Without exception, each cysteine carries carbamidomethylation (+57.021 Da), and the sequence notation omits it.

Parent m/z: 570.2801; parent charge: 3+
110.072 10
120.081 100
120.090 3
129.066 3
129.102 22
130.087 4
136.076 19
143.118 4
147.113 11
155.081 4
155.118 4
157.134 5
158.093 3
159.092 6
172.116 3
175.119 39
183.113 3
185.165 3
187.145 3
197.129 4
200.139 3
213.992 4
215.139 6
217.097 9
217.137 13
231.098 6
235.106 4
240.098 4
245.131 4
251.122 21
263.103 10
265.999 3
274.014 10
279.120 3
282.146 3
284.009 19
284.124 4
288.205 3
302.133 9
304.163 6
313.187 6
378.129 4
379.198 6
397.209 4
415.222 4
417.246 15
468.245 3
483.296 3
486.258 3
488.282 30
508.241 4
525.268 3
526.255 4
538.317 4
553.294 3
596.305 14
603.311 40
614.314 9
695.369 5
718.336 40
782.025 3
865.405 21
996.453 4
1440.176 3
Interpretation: QALTEAVMFDDAIER [99%]
Calculated mass: 1707.8138 Da; Precursor error: +2.7 ppm; Source protein: Intestinal-type alkaline phosphatase (ALPI, P09923); Residues: 345-359; Protein's organism: Homo sapiens; Measured neutral mass: 1707.818 Da; Residues whose order the peaks leave open: Q1-L3, T4-A6
Peak identities:
  175.119 y1
  304.163 y2
  417.246 y3
  488.282 y4
  603.311 y5
  718.336 y6
  865.405 y7
  996.453 y8
  313.187 b3
  614.314 b6
  158.093 y1-NH3
  397.209 b4-NH3
  525.268 b5-H2O
  526.255 b5-NH3
  596.305 b6-H2O
  695.369 b7-H2O
  187.145 int LT-CO
  197.129 int LT-H2O
  215.139 int LT
  231.098 int TE
  235.106 int FD-CO
  263.103 int FD
  284.124 int TEA-H2O
  302.133 int TEA
  378.129 int FDD
  415.222 int ALTE
  120.081 imm(F)

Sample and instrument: The biological source of the sample is Homo sapiens. The method of fragmentation was HCD.